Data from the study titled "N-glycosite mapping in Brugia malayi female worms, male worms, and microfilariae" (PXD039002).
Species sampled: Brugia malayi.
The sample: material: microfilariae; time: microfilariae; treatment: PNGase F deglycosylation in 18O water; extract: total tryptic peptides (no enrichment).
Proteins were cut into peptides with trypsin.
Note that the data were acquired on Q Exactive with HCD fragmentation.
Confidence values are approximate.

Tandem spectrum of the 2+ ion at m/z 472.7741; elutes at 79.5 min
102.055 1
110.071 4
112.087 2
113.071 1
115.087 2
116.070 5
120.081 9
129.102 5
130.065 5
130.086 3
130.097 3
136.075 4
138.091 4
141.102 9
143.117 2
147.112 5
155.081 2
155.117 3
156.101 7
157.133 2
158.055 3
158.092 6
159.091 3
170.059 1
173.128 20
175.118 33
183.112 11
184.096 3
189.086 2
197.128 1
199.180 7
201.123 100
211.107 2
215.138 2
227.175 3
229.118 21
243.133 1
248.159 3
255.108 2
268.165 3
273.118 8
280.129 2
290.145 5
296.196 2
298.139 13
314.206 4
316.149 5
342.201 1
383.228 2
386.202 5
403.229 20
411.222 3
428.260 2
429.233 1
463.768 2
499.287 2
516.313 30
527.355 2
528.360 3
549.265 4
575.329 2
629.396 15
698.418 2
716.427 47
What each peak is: {"112.087": "immonium R-17", "158.092": "y1-17", "175.118": "y1", "199.180": "int(LI-28)", "201.123": "a2", "211.107": "b2-18", "227.175": "int(LI)", "229.118": "b2", "273.118": "y2-17", "290.145": "y2", "296.196": "int(LSL-18)", "298.139": "b3-18", "314.206": "int(LSL)", "316.149": "b3", "342.201": "int(ILD)", "386.202": "y3-17", "403.229": "y3", "411.222": "b4-18", "429.233": "b4", "463.768": "p-18^2", "499.287": "y4-17", "516.313": "y4", "629.396": "y5", "698.418": "y6-18", "716.427": "y6"}
Putative peptide: DLSLILDR
Confidence in the match: 0.99
Formula: C41H73N11O14; Error: -0.2 ppm; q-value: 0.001; Protein match: Tryptophan--tRNA ligase, cytoplasmic (bma-wars-1, A0A0K0JR57); Residues: 119-126; Organism: Brugia malayi